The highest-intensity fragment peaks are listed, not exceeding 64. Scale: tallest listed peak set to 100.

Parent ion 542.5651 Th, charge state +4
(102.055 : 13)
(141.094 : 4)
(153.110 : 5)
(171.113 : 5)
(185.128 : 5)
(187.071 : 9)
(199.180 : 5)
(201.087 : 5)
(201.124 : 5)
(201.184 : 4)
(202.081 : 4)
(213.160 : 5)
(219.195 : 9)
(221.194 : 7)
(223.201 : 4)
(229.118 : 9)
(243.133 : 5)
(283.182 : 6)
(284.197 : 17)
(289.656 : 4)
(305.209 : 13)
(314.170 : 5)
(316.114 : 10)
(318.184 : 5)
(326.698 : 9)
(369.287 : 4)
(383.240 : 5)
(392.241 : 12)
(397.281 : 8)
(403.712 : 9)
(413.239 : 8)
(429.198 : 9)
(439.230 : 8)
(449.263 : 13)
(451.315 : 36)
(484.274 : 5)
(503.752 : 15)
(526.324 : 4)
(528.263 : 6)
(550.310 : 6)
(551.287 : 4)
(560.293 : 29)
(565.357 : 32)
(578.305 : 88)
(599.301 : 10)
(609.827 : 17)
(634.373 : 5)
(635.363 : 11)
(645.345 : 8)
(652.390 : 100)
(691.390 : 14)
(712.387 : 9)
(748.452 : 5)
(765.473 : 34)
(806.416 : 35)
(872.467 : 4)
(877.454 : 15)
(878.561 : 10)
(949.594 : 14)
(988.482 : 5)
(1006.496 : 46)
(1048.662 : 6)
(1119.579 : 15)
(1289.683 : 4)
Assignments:
ion	m/z
y1 +K[iTRAQ8plex]	451.315
y2 +N	565.357
y2++	283.182
y3 +S	652.390
y3++	326.698
y4 +I	765.473
y4++	383.240
y5 +L	878.561
y6 +A	949.594
y7 +V	1048.662
b1 +[iTRAQ8plex]-S	392.241
b2 +G	449.263
b3 +E	578.305
b4 +L	691.390
b5 +D	806.416
b6 +A	877.454
b7 +E	1006.496
b8 +I	1119.579
b10 +VA	1289.683
y3-H2O	634.373
y3-NH3	635.363
y3-NH3++	318.184
y4-NH3	748.452
b3-H2O	560.293
b7-H2O	988.482
a3	550.310
int VA	171.113
int AL	185.128
int GE	187.071
int AE	201.087
int IS	201.124
int SN	202.081
int IV	213.160
int LD	229.118
int EL	243.133
int IVA	284.197
int AEI	314.170
int DAE	316.114
int IVAL	397.281
int AEIV	413.239
int ELDA	429.198
imm(E)	102.055
intact tag	305.209
ID: [iTRAQ8plex]-SGELDAEIVALISNK[iTRAQ8plex]
Confidence: 99%
Modified residues: an iTRAQ 8-plex tag on the N-terminus and an iTRAQ 8-plex tag on K15
Theoretical neutral mass: 2166.2357 Da
Precursor error: -2.0 ppm
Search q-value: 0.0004
Neutral mass: 2166.231 Da
Order not shown by the fragments: none

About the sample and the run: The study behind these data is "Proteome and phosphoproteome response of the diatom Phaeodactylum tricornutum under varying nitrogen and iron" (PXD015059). This sample is of Phaeodactylum tricornutum origin. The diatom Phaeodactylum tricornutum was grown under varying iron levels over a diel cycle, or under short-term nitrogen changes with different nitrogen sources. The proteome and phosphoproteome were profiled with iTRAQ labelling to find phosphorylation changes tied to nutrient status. Recorded for this sample: material: cells. Proteins were subjected to digestion with trypsin. The instrument used was LTQ Orbitrap Velos.